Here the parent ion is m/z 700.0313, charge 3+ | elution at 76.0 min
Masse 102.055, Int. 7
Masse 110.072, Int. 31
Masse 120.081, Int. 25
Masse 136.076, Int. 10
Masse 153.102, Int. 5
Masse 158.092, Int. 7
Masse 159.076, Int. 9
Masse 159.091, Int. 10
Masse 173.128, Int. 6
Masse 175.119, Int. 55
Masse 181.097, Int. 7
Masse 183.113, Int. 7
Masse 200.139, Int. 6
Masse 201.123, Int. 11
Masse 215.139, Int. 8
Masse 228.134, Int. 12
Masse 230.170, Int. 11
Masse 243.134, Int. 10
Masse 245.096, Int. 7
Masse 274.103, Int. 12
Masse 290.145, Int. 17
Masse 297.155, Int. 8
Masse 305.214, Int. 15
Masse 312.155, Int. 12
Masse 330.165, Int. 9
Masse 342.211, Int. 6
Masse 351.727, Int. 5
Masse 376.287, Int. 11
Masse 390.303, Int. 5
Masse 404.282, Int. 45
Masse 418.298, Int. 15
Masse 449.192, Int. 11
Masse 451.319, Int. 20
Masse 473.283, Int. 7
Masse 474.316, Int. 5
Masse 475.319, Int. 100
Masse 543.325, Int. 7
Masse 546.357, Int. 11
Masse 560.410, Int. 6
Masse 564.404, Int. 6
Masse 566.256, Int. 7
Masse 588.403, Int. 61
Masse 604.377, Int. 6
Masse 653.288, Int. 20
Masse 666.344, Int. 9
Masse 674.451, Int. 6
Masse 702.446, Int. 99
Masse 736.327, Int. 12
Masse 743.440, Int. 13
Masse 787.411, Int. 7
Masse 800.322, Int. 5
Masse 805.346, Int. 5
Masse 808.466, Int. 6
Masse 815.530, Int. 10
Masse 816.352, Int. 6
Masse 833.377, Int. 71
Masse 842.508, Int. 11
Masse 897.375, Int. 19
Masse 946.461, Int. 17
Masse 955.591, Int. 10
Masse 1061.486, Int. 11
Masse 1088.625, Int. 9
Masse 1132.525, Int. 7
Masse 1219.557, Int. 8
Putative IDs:
- (+304.21)-VAINLSADLPM(+15.99)SFEDR | 99%
PTMs: a TMTpro tag on the N-terminus and oxidation on M11
Molecular formula: C85[13C]7H149N21[15N]2O30S
Calculated monoisotopic mass: 2097.0737 Da
Bond coverage: 12 of 15
Annotation:
y1 +R: 175.119
y2 +D: 290.145
y4 +FE: 566.256
y5 +S: 653.288
y6 +M(+15.99): 800.322
y7 +P: 897.375
y7^2: 449.192
b1 +(+304.21)-V: 404.282
b2 +A: 475.319
b3 +I: 588.403
b4 +N: 702.446
b5 +L: 815.530
b8 +SAD: 1088.625
y1-17: 158.092
y6-64: 736.327
y7-64: 833.377
y8-64: 946.461
y9-64: 1061.486
y10-64: 1132.525
y11-64: 1219.557
b7-18: 955.591
a1: 376.287
a3: 560.410
a4: 674.451
SA internal: 159.076
LS-28 internal: 173.128
LS-18 internal: 183.113
IN-28 internal: 200.139
LS internal: 201.123
IN internal: 228.134
PM(+15.99) internal: 245.096
SAD internal: 274.103
imm(E): 102.055
imm(F): 120.081
whole tag: 305.214

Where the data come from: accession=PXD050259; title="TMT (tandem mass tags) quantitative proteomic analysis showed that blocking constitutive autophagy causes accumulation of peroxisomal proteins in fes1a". The sample derives from Arabidopsis thaliana. Protein cleavage by trypsin. Instrument: Q Exactive HF, HCD.